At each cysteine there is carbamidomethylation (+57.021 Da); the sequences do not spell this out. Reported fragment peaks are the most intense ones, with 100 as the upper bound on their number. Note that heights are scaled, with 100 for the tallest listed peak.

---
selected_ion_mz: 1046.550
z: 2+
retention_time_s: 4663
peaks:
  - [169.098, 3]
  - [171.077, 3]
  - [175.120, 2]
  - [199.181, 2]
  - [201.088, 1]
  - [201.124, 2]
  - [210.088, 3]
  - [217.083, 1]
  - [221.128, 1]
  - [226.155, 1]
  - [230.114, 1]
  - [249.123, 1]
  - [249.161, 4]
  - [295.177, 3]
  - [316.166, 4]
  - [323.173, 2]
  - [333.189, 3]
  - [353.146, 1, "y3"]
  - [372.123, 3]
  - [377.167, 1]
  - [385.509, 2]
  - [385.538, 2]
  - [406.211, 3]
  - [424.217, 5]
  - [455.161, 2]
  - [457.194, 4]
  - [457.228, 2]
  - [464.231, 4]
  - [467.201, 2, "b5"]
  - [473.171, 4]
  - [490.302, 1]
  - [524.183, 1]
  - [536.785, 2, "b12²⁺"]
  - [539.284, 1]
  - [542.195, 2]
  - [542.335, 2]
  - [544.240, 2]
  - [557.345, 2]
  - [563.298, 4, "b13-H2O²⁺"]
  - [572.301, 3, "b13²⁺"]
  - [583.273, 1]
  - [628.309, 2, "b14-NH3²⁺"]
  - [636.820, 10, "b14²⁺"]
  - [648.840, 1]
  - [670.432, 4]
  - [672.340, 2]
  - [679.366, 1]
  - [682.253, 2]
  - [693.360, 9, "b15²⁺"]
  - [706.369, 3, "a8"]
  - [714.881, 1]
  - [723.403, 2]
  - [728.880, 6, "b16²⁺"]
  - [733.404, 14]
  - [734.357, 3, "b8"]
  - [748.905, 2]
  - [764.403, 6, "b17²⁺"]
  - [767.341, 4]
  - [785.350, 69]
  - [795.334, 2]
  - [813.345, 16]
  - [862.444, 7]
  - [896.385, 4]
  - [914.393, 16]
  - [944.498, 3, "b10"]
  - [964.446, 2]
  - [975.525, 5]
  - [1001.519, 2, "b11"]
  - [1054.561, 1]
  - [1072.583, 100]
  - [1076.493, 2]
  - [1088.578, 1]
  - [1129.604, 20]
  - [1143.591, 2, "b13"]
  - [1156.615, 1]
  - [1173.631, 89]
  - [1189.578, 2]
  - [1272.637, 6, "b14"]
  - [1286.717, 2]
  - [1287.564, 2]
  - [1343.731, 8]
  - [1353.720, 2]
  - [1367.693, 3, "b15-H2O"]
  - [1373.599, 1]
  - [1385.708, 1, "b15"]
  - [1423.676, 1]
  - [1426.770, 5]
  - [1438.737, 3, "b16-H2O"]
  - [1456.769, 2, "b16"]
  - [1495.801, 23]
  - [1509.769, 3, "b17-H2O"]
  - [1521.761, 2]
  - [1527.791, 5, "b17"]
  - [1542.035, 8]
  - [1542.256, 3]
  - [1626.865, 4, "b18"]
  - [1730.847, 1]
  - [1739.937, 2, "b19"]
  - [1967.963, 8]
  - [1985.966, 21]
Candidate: ANSGHPGLPLGAAELAAVLYGN (probable)
Formula: C93H146N26O29; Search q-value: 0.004; Precursor neutral mass: 2091.085 Da; Stretches of unproven order: A1-H5, P6-L8, P9-L10, Y20-N22

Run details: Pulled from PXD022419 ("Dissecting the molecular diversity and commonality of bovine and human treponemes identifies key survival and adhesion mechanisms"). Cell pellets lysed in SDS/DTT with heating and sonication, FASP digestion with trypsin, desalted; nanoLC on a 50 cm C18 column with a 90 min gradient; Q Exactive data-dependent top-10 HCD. Conditions of this sample: organism: Treponema phagedenis; material: cell pellet. Enzyme used for proteolysis: trypsin. The mass spectrometer used for acquisition was Q Exactive.